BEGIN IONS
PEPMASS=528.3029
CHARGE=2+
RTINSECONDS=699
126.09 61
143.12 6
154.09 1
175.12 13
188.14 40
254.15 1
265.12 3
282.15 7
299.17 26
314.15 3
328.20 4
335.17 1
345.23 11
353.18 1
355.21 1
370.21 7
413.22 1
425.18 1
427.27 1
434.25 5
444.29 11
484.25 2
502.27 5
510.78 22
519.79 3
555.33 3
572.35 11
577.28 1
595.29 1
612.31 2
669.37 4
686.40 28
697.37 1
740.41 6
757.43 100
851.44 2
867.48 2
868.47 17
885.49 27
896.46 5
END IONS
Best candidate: K[Acetyl]QANQVK[Acetyl]R (90%)
Formula: C44H78N16O14
Monoisotopic mass: 1054.5883 Da
Explained intensity: 79%
Cleavages seen: 7 of 7
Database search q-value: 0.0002
Explained peaks: 126.09 (imm K(ac)-NH3), 143.12 (a1+), 175.12 (y1+), 282.15 (b2-NH3+), 299.17 (b2+), 314.15 (int QAN), 328.20 (y2-NH3+), 345.23 (y2+), 353.18 (b3-NH3+), 370.21 (b3+), 413.22 (int ANQV), 427.27 (y3-NH3+), 444.29 (y3+), 484.25 (b4+), 519.79 (prec-NH3++), 555.33 (y4-NH3+), 572.35 (y4+), 595.29 (b5-NH3+), 612.31 (b5+), 669.37 (y5-NH3+), 686.40 (y5+), 740.41 (y6-NH3+), 757.43 (y6+), 868.47 (y7-NH3+), 885.49 (y7+)

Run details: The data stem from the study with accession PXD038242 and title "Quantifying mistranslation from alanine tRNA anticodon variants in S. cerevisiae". The sample derives from Saccharomyces cerevisiae. Recorded for this sample: material: cells; medium: medium lacking leucine and uracil. Proteins were cut into peptides with trypsin. Instrument: Orbitrap Eclipse, HCD.